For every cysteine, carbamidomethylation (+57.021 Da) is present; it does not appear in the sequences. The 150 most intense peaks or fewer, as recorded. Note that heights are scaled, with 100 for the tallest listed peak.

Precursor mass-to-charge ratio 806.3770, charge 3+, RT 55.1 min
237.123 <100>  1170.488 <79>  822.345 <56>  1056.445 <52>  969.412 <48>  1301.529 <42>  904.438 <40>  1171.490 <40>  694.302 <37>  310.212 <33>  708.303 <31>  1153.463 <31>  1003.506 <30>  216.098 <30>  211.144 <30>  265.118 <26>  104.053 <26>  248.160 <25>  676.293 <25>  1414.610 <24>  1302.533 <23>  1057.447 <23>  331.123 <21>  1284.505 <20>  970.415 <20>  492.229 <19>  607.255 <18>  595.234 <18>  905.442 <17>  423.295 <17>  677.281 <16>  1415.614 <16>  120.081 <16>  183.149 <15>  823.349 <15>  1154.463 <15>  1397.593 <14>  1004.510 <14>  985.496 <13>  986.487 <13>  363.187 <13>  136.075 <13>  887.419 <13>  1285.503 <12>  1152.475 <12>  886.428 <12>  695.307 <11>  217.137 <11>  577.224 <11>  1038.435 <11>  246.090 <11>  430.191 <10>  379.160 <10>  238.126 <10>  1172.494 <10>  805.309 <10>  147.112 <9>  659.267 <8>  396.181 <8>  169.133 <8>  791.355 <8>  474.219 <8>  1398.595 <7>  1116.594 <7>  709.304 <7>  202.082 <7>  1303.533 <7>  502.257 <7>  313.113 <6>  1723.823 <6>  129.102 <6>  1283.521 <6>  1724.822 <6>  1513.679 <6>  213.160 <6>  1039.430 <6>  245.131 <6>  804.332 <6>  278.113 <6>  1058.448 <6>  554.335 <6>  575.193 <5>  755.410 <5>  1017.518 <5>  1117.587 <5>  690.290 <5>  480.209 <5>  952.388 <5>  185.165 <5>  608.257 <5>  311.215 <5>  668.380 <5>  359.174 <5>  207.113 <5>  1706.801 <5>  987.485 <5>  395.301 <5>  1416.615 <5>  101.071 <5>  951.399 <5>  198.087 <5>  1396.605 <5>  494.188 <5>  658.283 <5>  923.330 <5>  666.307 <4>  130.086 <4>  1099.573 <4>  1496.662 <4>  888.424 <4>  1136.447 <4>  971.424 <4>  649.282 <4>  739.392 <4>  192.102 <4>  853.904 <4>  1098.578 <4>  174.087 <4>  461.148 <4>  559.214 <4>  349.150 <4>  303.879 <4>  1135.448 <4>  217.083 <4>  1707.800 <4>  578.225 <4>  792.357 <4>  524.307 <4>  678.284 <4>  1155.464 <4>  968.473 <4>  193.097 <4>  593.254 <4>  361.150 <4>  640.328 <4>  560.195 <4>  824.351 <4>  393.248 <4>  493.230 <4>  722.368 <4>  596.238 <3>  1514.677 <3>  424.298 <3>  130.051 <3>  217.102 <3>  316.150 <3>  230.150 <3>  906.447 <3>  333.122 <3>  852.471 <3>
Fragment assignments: 104.053 immonium M, 120.081 immonium F, 129.102 y1-H2O, 130.086 y1-NH3, 136.075 immonium Y, 147.112 y1, 174.087 NS-CO internal, 183.149 PL-CO internal, 185.165 LV-CO internal, 198.087 NT-H2O internal, 202.082 NS internal, 211.144 PL internal, 213.160 LV internal, 216.098 NT internal, 217.083 TD internal, 217.102 NT internal M+1, 217.137 LM-CO internal, 230.150 y2-H2O, 237.123 a2, 238.126 a2 M+1, 245.131 LM internal, 246.090 MN internal, 248.160 y2, 265.118 b2, 278.113 YN internal, 310.212 VPL internal, 311.215 VPL internal M+1, 313.113 NTD-H2O internal, 316.150 TDV internal, 331.123 NTD internal, 333.122 MNS internal, 349.150 NSF internal, 359.174 LMN internal, 361.150 b3-H2O, 363.187 y3, 379.160 b3, 423.295 PLVL internal, 424.298 PLVL internal M+1, 430.191 NTDV internal, 461.148 TDED internal, 474.219 y4-H2O, 480.209 b4, 492.229 y4, 493.230 y4 M+1, 494.188 YNTD internal, 554.335 PLVLM internal, 577.224 b5-H2O, 578.225 b5-H2O M+1, 595.234 b5, 596.238 b5 M+1, 607.255 y5, 608.257 y5 M+1, 666.307 a6, 668.380 PLVLMN internal, 676.293 b6-H2O, 677.281 b6-NH3, 678.284 b6-NH3 M+1, 690.290 y6-H2O, 694.302 b6, 695.307 b6 M+1, 708.303 y6, 709.304 y6 M+1, 791.355 b7, 792.357 b7 M+1, 804.332 y7-H2O, 822.345 y7, 823.349 y7 M+1, 824.351 y7 M+2, 853.904 y15-NH3++, 886.428 b8-H2O, 887.419 b8-NH3, 888.424 b8-NH3 M+1, 904.438 b8, 905.442 b8 M+1, 906.447 b8 M+2, 951.399 y8-H2O, 952.388 y8-NH3, 969.412 y8, 970.415 y8 M+1, 971.424 y8 M+2, 985.496 b9-H2O, 986.487 b9-NH3, 987.485 b9-NH3 M+1, 1003.506 b9, 1004.510 b9 M+1, 1038.435 y9-H2O, 1039.430 y9-H2O M+1, 1056.445 y9, 1057.447 y9 M+1, 1058.448 y9 M+2, 1098.578 b10-H2O, 1099.573 b10-NH3, 1116.594 b10, 1152.475 y10-H2O, 1153.463 y10-NH3, 1154.463 y10-NH3 M+1, 1155.464 y10-NH3 M+2, 1170.488 y10, 1171.490 y10 M+1, 1172.494 y10 M+2, 1283.521 y11-H2O, 1284.505 y11-NH3, 1285.503 y11-NH3 M+1, 1301.529 y11, 1302.533 y11 M+1, 1303.533 y11 M+2, 1396.605 y12-H2O, 1397.593 y12-NH3, 1398.595 y12-NH3 M+1, 1414.610 y12, 1415.614 y12 M+1, 1416.615 y12 M+2, 1496.662 y13-NH3, 1513.679 y13, 1514.677 y13 M+1, 1706.801 y15-NH3, 1707.800 y15-NH3 M+1, 1723.823 y15, 1724.822 y15 M+1
Putative peptide: TYNTDVPLVLMNSFNTDEDTK
Assignment confidence: 0.99
Chemical formula: C104H161N25O39S
Intensity explained: 92%
Backbone bonds with an ion: 19 of 20
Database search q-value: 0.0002
Source protein: UTP--glucose-1-phosphate uridylyltransferase (UGP2, Q16851)
Location: 152-172
Neutral mass: 2416.109 Da
Order not shown by the fragments: T1-Y2

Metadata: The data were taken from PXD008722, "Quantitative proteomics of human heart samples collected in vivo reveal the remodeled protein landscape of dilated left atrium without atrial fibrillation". Organism(s): Homo sapiens. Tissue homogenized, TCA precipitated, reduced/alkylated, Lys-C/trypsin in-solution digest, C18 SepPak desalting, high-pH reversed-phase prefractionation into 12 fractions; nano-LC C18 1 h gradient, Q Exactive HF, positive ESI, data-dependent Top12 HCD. Experimental condition: material: right atrium biopsy; clinical group: mitral valve regurgitation; fraction: 8. Protease used: trypsin. The method of fragmentation was HCD.